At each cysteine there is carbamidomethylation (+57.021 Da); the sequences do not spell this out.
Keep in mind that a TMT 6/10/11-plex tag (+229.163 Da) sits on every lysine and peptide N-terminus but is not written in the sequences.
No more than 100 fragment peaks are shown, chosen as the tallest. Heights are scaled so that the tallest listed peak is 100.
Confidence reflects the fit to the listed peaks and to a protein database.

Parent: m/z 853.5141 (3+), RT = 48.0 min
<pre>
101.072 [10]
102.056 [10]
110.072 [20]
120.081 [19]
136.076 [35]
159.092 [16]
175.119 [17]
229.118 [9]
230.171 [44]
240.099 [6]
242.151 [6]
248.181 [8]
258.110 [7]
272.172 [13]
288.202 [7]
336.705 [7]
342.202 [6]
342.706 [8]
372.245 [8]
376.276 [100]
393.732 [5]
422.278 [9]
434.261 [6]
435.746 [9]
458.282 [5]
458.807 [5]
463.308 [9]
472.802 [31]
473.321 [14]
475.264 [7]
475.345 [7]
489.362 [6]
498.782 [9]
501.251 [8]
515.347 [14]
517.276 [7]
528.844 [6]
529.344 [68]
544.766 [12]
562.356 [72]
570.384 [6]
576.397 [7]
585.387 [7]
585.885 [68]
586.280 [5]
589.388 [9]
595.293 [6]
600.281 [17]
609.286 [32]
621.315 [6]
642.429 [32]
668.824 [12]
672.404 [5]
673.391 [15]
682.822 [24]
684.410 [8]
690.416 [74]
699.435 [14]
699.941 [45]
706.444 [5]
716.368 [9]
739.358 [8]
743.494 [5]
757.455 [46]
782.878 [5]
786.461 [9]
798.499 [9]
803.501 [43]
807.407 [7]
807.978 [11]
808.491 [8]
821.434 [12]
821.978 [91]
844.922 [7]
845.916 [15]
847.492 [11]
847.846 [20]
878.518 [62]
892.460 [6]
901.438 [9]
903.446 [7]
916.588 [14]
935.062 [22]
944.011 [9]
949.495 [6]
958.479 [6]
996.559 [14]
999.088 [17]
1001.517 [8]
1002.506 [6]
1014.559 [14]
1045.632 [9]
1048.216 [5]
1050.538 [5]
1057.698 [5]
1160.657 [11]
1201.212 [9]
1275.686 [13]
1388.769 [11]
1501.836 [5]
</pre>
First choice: KQQTIILDDELIQWK, probability 0.99
PTMs: only the fixed ones; Formula: C109[13C]12H199N24[15N]3O32; Theoretical neutral mass: 2557.5088 Da; Explained intensity: 60%; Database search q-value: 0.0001
Marked peaks: y1 +K (376.276), y2 +W (562.356), y3 +Q (690.416), y4 +I (803.501), y5 +L (916.588), y6 +E (1045.632), y7 +D (1160.657), y8 +D (1275.686), y9 +L (1388.769), y11²⁺ +II (807.978), b3²⁺ +KQQ (422.278), b4²⁺ +T (472.802), b5²⁺ +I (529.344), b6²⁺ +I (585.885), b7²⁺ +L (642.429), b8²⁺ +D (699.941), b9²⁺ +D (757.455), b10²⁺ +E (821.978), b11²⁺ +L (878.518), b12²⁺ +I (935.062), b13²⁺ +Q (999.088), y3-H2O (672.404), y3-NH3 (673.391), precursor-NH3³⁺ (847.846), int LD (229.118), int IQ (242.151), int ILD (342.202), Imm-Q (101.072), Imm-E (102.056), Imm-W (159.092), cleaved tag (230.171)

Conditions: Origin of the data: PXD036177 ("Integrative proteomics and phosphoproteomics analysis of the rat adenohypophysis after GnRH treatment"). The origin of the sample is Rattus norvegicus. Sample conditions: material: adenohypophysis; multiplexed conditions: negative control and GnRH (gonadorelin) treated. The digest was prepared with trypsin. Spectra were acquired by HCD fragmentation; the instrument was Q Exactive HF.